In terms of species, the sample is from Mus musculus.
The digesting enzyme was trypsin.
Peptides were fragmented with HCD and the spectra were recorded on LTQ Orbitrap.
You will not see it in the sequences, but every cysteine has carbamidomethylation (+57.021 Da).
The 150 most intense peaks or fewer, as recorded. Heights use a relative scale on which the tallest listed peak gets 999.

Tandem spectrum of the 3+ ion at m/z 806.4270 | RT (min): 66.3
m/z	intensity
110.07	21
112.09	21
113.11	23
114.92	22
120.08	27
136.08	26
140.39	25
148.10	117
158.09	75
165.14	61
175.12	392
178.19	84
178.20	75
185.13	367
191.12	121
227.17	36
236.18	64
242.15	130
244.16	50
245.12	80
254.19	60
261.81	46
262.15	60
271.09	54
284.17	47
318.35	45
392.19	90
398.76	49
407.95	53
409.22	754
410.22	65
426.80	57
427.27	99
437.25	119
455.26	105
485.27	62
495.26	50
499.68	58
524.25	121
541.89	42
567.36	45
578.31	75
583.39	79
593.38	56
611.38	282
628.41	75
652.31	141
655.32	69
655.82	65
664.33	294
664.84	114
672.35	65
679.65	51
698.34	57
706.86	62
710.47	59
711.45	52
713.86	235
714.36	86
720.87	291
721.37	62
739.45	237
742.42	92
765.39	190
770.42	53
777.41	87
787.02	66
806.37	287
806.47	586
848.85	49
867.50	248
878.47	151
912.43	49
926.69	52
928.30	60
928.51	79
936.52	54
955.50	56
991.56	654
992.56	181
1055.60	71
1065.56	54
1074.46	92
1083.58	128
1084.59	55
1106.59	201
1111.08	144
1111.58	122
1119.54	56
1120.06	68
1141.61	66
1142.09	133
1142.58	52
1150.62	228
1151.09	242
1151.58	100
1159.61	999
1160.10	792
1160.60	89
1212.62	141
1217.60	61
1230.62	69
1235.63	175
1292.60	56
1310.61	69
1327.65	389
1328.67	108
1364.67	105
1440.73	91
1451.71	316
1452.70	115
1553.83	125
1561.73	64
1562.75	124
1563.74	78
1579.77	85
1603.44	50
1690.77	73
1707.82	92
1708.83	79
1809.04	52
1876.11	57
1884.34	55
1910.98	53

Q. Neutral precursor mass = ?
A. Evaluating 3 × (m/z − 1.00728) gives 2416.259 Da.

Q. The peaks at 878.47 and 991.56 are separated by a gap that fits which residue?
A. The separation is 113.09, consistent with leucine or isoleucine (L/I) at residue mass 113.08.

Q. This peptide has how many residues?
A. 21 residues in total.

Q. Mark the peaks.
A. 1159.61: y20 2+, 1160.10: y20 2+ isotope, 409.22: y3, 991.56: y8, 175.12: y1, 1451.71: y12, 1151.09: y20-NH3 2+, 713.86: b13 2+, 1106.59: y9, 765.39: y6, 992.56: y8 isotope, 1235.63: y10, 878.47: y7, 1111.08: y19 2+, 652.31: y5, 242.15: internal LQ, 1562.75: y13-NH3, 1111.58: y19 2+ isotope, 524.25: y4, 1452.70: y12 isotope, 455.26: internal PK[Dimethyl]GGS, 1364.67: y11, 1707.82: y14, 392.19: y3-NH3, 1160.60: y20 2+ 2nd isotope, 714.36: b13 2+ isotope, 1579.77: y13, 245.12: y2-NH3, 1708.83: y14 isotope, 1563.74: y13-NH3 isotope, 158.09: y1-NH3, 410.22: y3 isotope, 262.15: y2, 254.19: internal PK[Dimethyl], 244.16: internal SK[Dimethyl], 120.08: imm F, 112.09: imm R-NH3

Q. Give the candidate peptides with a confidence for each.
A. [Dimethyl]-APK[Dimethyl]GGSK[Dimethyl]QQSEEDLLLQDFSR [probable]

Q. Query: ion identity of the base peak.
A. m/z 1159.61 is assigned as y20 2+, that is, the last 20 residues (PKGGSKQQSEEDLLLQDFSR), charge 2+.

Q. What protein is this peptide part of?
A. Translocon-associated protein subunit gamma (Ssr3, Q9DCF9), residues 2 to 22.

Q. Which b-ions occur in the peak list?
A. b13.